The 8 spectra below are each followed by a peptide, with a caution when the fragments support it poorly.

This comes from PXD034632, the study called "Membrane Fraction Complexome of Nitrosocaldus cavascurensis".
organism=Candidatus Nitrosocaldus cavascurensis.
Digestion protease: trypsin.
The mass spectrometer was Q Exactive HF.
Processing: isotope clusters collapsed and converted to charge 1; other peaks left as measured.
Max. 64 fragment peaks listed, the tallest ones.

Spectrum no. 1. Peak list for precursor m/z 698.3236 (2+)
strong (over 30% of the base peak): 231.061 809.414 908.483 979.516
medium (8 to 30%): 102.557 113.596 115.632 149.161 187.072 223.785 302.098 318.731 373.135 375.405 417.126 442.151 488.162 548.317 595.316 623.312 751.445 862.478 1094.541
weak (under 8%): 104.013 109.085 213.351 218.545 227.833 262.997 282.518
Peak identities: 595.316 -> y5, 809.414 -> y7 +S[Formyl]V, 908.483 -> y8 +V, 979.516 -> y9 +A, 1094.541 -> y10 +D, 231.061 -> b2 +DD, 302.098 -> b3 +A, 417.126 -> b4 +D, 488.162 -> b5 +A, 187.072 -> DA internal, 373.135 -> DADA internal
Possible peptides:
1. DDADAVS[Formyl]VTFTAR | 30%
2. DDADAVSVT[Formyl]FTAR | 30%
3. DDADAVSVTFT[Formyl]AR | 30%
4. something unlisted | 10%

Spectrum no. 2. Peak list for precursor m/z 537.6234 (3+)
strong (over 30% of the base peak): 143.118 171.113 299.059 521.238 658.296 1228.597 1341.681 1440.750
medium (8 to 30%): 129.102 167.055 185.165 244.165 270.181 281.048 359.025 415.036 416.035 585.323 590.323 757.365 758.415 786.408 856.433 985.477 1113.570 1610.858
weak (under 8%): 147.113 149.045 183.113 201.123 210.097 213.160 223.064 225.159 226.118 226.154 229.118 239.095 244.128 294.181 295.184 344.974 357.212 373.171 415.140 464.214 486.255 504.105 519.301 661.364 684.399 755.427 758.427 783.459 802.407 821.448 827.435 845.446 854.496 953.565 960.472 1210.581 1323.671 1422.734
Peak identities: 147.113 -> y1 +K, 244.165 -> y2 +P, 464.214 -> y4 +GM[Dioxidation], 521.238 -> y5 +G, 658.296 -> y6 +H, 757.365 -> y7 +V, 856.433 -> y8 +V, 985.477 -> y9 +E, 1113.570 -> y10 +K, 1228.597 -> y11 +D, 1341.681 -> y12 +L, 1440.750 -> y13 +V, 171.113 -> b2 +GI, 270.181 -> b3 +V, 755.427 -> b7, 854.496 -> b8 +V, 953.565 -> b9 +V, 129.102 -> y1-H2O, 226.154 -> y2-H2O, 1210.581 -> y11-H2O, 1323.671 -> y12-H2O, 1422.734 -> y13-H2O, 143.118 -> a2, 1610.858 -> precursor, 185.165 -> IV-CO internal, 201.123 -> LD-CO internal, 213.160 -> IV internal, 229.118 -> LD internal, 244.128 -> DK internal, 357.212 -> LDK internal, 373.171 -> DKE internal, 415.140 -> HGGM[Dioxidation] internal, 486.255 -> LDKE internal
Possible peptides:
1. GIVLDKEVVHGGM[Dioxidation]PK | 90%
Monoisotopic mass: 1609.8498 Da | Order not shown by the fragments: G1-I2, G12-M13

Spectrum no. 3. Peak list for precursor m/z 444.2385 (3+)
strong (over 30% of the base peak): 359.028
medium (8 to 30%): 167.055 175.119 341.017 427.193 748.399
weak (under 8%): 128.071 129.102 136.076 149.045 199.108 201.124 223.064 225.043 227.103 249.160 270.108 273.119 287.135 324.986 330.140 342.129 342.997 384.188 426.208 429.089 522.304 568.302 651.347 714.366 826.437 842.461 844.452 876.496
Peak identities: 175.119 -> y1 +R, 522.304 -> y4 +FSI, 651.347 -> y5 +E, 748.399 -> y6 +P, 876.496 -> y7 +K, 227.103 -> b2 +[Delta:H(2)C(2)]-AE, 342.129 -> b3 +D, 199.108 -> a2
Possible peptides:
1. [Delta:H(2)C(2)]-AEDIKPEFSIR | 85%
2. something unlisted | 15%
Monoisotopic mass: 1329.6929 Da | Order not shown by the fragments: A1-E2, F8-I10

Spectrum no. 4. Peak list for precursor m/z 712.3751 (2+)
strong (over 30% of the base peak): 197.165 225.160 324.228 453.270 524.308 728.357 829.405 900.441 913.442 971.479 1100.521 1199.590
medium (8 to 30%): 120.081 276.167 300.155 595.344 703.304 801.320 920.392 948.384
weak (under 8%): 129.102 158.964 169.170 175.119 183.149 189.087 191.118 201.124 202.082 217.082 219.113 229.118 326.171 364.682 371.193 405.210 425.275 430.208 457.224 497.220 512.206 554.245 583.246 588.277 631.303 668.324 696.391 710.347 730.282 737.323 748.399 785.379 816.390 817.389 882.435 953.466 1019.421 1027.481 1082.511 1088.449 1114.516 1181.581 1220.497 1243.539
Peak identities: 175.119 -> y1 +R, 276.167 -> y2 +T, 405.210 -> y3 +E, 631.303 -> y5 +PE, 728.357 -> y6 +P, 364.682 -> y6++, 829.405 -> y7 +T, 900.441 -> y8 +A, 971.479 -> y9 +A, 1100.521 -> y10 +E, 1199.590 -> y11 +V, 225.160 -> b2 +[Delta:H(2)C(2)]-VV, 324.228 -> b3 +V, 453.270 -> b4 +E, 524.308 -> b5 +A, 595.344 -> b6 +A, 696.391 -> b7 +T, 710.347 -> y6-H2O, 882.435 -> y8-H2O, 953.466 -> y9-H2O, 1082.511 -> y10-H2O, 1181.581 -> y11-H2O, 197.165 -> a2, 425.275 -> a4, 201.124 -> VE-CO internal, 229.118 -> VE internal, 300.155 -> VEA internal, 371.193 -> VEAA internal, 554.245 -> PPEET internal
Possible peptides:
1. [Delta:H(2)C(2)]-VVVEAATPPEETR | 85%
2. something unlisted | 15%
Monoisotopic mass: 1422.7355 Da | Order not shown by the fragments: V1-V2, P9-E10

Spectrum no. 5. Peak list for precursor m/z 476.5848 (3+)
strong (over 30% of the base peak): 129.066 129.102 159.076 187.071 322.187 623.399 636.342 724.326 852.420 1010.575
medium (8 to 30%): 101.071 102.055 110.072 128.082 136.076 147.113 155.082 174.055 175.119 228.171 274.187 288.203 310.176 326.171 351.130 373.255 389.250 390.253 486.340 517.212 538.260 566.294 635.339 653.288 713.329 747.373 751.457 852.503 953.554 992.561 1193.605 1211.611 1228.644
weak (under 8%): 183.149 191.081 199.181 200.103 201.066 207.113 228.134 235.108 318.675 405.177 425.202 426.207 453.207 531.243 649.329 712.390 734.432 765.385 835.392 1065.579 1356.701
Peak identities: 175.119 -> y1 +R, 274.187 -> y2 +V, 373.255 -> y3 +V, 486.340 -> y4 +L, 623.399 -> y5 +H, 751.457 -> y6 +Q, 852.503 -> y7 +T, 953.554 -> y8 +T, 1010.575 -> y9 +G, 1228.644 -> y10 +W[Dioxidation], 1356.701 -> y12 +GA, 129.066 -> b2 +AG, 200.103 -> b3 +A, 734.432 -> y6-NH3, 992.561 -> y9-H2O, 1211.611 -> y10-NH3, 101.071 -> a2, 110.072 -> imm H
Possible peptides:
1. AGAW[Dioxidation]GTTQHLVVR | 90%
Monoisotopic mass: 1426.7317 Da | Order not shown by the fragments: none

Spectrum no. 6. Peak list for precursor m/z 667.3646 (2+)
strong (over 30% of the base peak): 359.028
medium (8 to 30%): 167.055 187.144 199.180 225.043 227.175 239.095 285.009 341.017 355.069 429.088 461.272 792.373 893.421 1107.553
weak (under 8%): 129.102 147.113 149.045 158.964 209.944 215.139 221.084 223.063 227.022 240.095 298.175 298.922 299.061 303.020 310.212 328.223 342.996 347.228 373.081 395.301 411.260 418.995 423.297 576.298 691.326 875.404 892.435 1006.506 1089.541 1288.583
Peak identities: 147.113 -> y1 +K, 347.228 -> y3 +TV, 461.272 -> y4 +N, 576.298 -> y5 +N[Deamidated], 691.326 -> y6 +D, 792.373 -> y7 +T, 893.421 -> y8 +T, 1006.506 -> y9 +L, 1107.553 -> y10 +T, 227.175 -> b2 +LI, 328.223 -> b3 +T, 129.102 -> y1-H2O, 875.404 -> y8-H2O, 1089.541 -> y10-H2O, 310.212 -> b3-H2O, 423.297 -> b4-H2O, 199.180 -> a2
Possible peptides:
1. LITLTTDN[Deamidated]NTVK | 95%
Monoisotopic mass: 1332.7137 Da | Order not shown by the fragments: T10-V11

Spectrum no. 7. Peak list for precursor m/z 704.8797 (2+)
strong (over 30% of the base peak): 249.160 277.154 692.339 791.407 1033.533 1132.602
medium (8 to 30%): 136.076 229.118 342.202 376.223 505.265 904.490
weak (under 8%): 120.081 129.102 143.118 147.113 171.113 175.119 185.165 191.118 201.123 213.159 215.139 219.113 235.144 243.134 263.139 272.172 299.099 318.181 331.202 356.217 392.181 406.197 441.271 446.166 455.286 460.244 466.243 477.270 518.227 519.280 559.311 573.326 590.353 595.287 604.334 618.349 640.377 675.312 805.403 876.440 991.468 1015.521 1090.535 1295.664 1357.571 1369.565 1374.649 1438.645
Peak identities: 175.119 -> y1 +R, 466.243 -> y3 +M[Dioxidation]K, 595.287 -> y4 +E, 692.339 -> y5 +P, 791.407 -> y6 +V, 904.490 -> y7 +L, 1033.533 -> y8 +E, 1132.602 -> y9 +V, 1295.664 -> y10 +Y, 277.154 -> b2 +LY, 376.223 -> b3 +V, 505.265 -> b4 +E, 618.349 -> b5 +L, 675.312 -> y5-NH3, 1015.521 -> y8-H2O, 249.160 -> a2, 477.270 -> a4, 590.353 -> a5, 185.165 -> LV-CO internal, 201.123 -> VE-CO internal, 213.159 -> LV internal, 215.139 -> EL-CO internal, 229.118 -> VE internal, 235.144 -> YV-CO internal, 243.134 -> EL internal, 263.139 -> YV internal, 342.202 -> VEL internal, 392.181 -> YVE internal, 441.271 -> VELV internal, 518.227 -> PEM[Dioxidation]K internal, 136.076 -> imm Y
Possible peptides:
1. LYVELVPEM[Dioxidation]KR | 55%
2. something unlisted | 45%

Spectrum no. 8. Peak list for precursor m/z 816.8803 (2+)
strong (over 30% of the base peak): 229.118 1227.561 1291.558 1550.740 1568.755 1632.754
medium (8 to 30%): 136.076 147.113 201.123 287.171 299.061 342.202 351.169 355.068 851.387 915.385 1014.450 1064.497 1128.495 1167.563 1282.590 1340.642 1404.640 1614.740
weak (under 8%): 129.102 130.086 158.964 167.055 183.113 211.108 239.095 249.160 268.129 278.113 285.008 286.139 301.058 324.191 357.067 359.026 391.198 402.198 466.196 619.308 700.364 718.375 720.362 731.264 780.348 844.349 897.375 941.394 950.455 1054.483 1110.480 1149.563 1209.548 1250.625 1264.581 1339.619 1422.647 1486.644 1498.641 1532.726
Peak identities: 147.113 -> y1 +K, 351.169 -> y3 +GM[Oxidation], 466.196 -> y4 +D, 731.264 -> y6 +QD[Cation:Na], 844.349 -> y7 +L, 915.385 -> y8 +A, 1014.450 -> y9 +V, 1128.495 -> y10 +N, 1291.558 -> y11 +Y, 1404.640 -> y12 +I, 229.118 -> b2 +EV, 342.202 -> b3 +I, 619.308 -> b5 +YN, 718.375 -> b6 +V, 1167.563 -> b10, 1282.590 -> b11 +D, 1339.619 -> b12 +G, 1486.644 -> b13 +M[Oxidation], 129.102 -> y1-H2O, 130.086 -> y1-NH3, 287.171 -> y3-CH4SO, 402.198 -> y4-CH4SO, 780.348 -> y7-CH4SO, 851.387 -> y8-CH4SO, 897.375 -> y8-H2O, 950.455 -> y9-CH4SO, 1064.497 -> y10-CH4SO, 1110.480 -> y10-H2O, 1227.561 -> y11-CH4SO, 1340.642 -> y12-CH4SO, 211.108 -> b2-H2O, 324.191 -> b3-H2O, 700.364 -> b6-H2O, 1149.563 -> b10-H2O, 1264.581 -> b11-H2O, 1422.647 -> b13-CH4SO, 201.123 -> a2, 1632.754 -> precursor, 278.113 -> YN internal, 391.198 -> IYN internal, 136.076 -> imm Y
Possible peptides:
1. EVIYNVALQDDGM[Oxidation]K plus a sodium ion in place of a proton (+21.982 Da), site not determined | 90%